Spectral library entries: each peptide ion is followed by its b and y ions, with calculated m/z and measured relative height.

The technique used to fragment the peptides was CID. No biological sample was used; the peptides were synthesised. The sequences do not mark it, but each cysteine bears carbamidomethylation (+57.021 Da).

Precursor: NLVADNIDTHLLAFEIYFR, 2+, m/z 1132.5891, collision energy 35
    322.1874 (27) [y2]
    327.2027 (65) [b3]
    398.2398 (27) [b4]
    485.2507 (224) [y3]
    513.2667 (66) [b5]
    586.3292 (30) [y9++]
    598.3348 (358) [y4]
    627.3097 (53) [b6]
    654.8586 (25) [y10++]
    660.3513 (26) [b12++]
    705.3824 (65) [y11++]
    727.3774 (353) [y5]
    740.3937 (179) [b7]
    762.8959 (15) [y12++]
    769.4041 (11) [b14++]
    819.4379 (11) [y13++]
    833.9254 (8) [b15++]
    855.4207 (104) [b8]
    874.4457 (694) [y6]
    876.4594 (619) [y14++]
    890.4674 (5) [b16++]
    933.9729 (185) [y15++]
    945.4828 (999) [y7]
    956.4683 (55) [b9]
    969.4915 (428) [y16++]
    1019.0256 (473) [y17++]
    1058.5669 (977) [y8]
    1075.5676 (183) [y18++]
    1093.5272 (276) [b10]
    1171.6510 (439) [y9]
    1206.6113 (504) [b11]
    1308.7100 (450) [y10]
    1319.6954 (550) [b12]
    1390.7325 (377) [b13]
    1409.7576 (655) [y11]
    1524.7845 (662) [y12]
    1537.8009 (168) [b14]
    1637.8687 (150) [y13]
    1666.8435 (151) [b15]
    1751.9115 (150) [y14]
    1779.9276 (119) [b16]
    1866.9385 (80) [y15]
    1937.9756 (133) [y16]
    1942.9908 (47) [b17]

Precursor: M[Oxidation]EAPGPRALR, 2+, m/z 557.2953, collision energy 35
    175.1190 (53) [y1]
    277.0853 (38) [b2]
    288.2030 (8) [y2]
    306.7007 (3) [y5++]
    335.2114 (8) [y6++]
    348.1224 (53) [b3]
    359.2401 (14) [y3]
    378.1789 (4) [b7++]
    383.7378 (97) [y7++]
    419.2563 (999) [y8++]
    445.1751 (3) [b4]
    470.2395 (12) [b9++]
    483.7776 (13) [y9++]
    515.3412 (23) [y4]
    599.2494 (2) [b6]
    612.3940 (8) [y5]
    669.4155 (10) [y6]
    755.3505 (14) [b7]
    766.4683 (34) [y7]
    826.3876 (7) [b8]
    837.5054 (3) [y8]
    939.4717 (96) [b9]
    966.5479 (24) [y9]

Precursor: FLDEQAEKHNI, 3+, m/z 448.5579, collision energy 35
    132.1019 (1) [y1]
    246.1448 (8) [y2]
    256.1530 (2) [y4++]
    261.1598 (77) [b2]
    320.6743 (1) [y5++]
    356.1928 (3) [y6++]
    376.1867 (9) [b3]
    383.2037 (8) [y3]
    420.2221 (22) [y7++]
    484.7434 (38) [y8++]
    505.2293 (3) [b4]
    511.2987 (8) [y4]
    542.2569 (999) [y9++]
    549.7643 (4) [b9++]
    598.7990 (255) [y10++]
    606.7858 (8) [b10++]
    633.2878 (2) [b5]
    640.3413 (4) [y5]
    704.3250 (1) [b6]
    711.3784 (5) [y6]
    833.3676 (1) [b7]
    839.4370 (1) [y7]
    961.4625 (1) [b8]
    968.4796 (1) [y8]

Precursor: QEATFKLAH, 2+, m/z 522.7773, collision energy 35
    156.0768 (999) [y1]
    227.1139 (443) [y2]
    258.1085 (55) [b2]
    308.1843 (68) [y5++]
    329.1456 (197) [b3]
    340.1979 (188) [y3]
    353.1819 (94) [b6++]
    394.2267 (86) [y7++]
    430.1932 (299) [b4]
    445.2425 (240) [b8++]
    468.2929 (400) [y4]
    577.2617 (165) [b5]
    615.3613 (182) [y5]
    705.3566 (520) [b6]
    716.4090 (60) [y6]
    818.4407 (420) [b7]
    889.4778 (774) [b8]
    916.4887 (32) [y8]

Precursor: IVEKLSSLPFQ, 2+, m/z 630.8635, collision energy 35
    213.1598 (23) [b2]
    292.1943 (1) [b5++]
    294.1448 (55) [y2]
    342.2024 (8) [b3]
    379.2263 (1) [b7++]
    391.1976 (908) [y3]
    435.7684 (1) [b8++]
    460.2660 (1) [y8++]
    470.2973 (22) [b4]
    484.2948 (27) [b9++]
    504.2816 (102) [y4]
    524.7873 (18) [y9++]
    557.8290 (17) [b10++]
    574.3215 (12) [y10++]
    583.3813 (59) [b5]
    591.3137 (76) [y5]
    670.4134 (122) [b6]
    678.3457 (44) [y6]
    757.4454 (82) [b7]
    791.4298 (25) [y7]
    870.5295 (999) [b8]
    919.5247 (23) [y8]
    967.5823 (21) [b9]
    1048.5674 (71) [y9]
    1114.6506 (77) [b10]
    1147.6357 (3) [y10]

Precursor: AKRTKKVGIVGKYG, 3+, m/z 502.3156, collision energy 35
    184.1024 (6) [y3++]
    200.1394 (63) [b2]
    229.1477 (10) [b4++]
    239.1026 (156) [y2]
    262.1474 (27) [y5++]
    293.1952 (38) [b5++]
    318.6894 (36) [y6++]
    347.2001 (19) [y7++]
    356.2405 (97) [b3]
    357.2427 (331) [b6++]
    367.1976 (43) [y3]
    396.7343 (38) [y8++]
    406.7769 (526) [b7++]
    424.2191 (349) [y4]
    435.2876 (97) [b8++]
    457.2881 (135) [b4]
    460.7818 (223) [y9++]
    491.8297 (314) [b9++]
    523.2875 (157) [y5]
    541.3638 (365) [b10++]
    569.8746 (76) [b11++]
    575.3531 (40) [y11++]
    585.3831 (301) [b5]
    633.9221 (999) [b12++]
    636.3715 (73) [y6]
    653.4037 (61) [y12++]
    693.3930 (241) [y7]
    713.4781 (93) [b6]
    715.4537 (50) [b13++]
    717.4512 (46) [y13++]
    792.4614 (132) [y8]
    812.5465 (40) [b7]
    869.5679 (6) [b8]
    920.5564 (10) [y9]
    982.6520 (4) [b9]
    1081.7205 (2) [b10]

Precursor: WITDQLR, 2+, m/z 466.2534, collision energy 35
    175.1190 (75) [y1]
    266.1479 (1) [y4++]
    288.2030 (69) [y2]
    300.1707 (253) [b2]
    316.6718 (1) [y5++]
    373.2138 (1) [y6++]
    401.2183 (31) [b3]
    416.2616 (31) [y3]
    516.2453 (17) [b4]
    531.2885 (62) [y4]
    632.3362 (999) [y5]
    644.3038 (8) [b5]
    745.4203 (42) [y6]
    757.3879 (11) [b6]

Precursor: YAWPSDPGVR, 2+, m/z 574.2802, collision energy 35
    175.1190 (7) [y1]
    235.1077 (56) [b2]
    272.1479 (3) [y5++]
    274.1874 (5) [y2]
    331.2088 (2) [y3]
    364.1903 (19) [y7++]
    421.1870 (380) [b3]
    428.2616 (170) [y4]
    457.2299 (791) [y8++]
    518.2398 (31) [b4]
    543.2885 (41) [y5]
    605.2719 (8) [b5]
    630.3206 (37) [y6]
    720.2988 (112) [b6]
    727.3734 (999) [y7]
    817.3515 (2) [b7]
    874.3730 (4) [b8]
    913.4526 (58) [y8]
    973.4414 (9) [b9]
    984.4897 (12) [y9]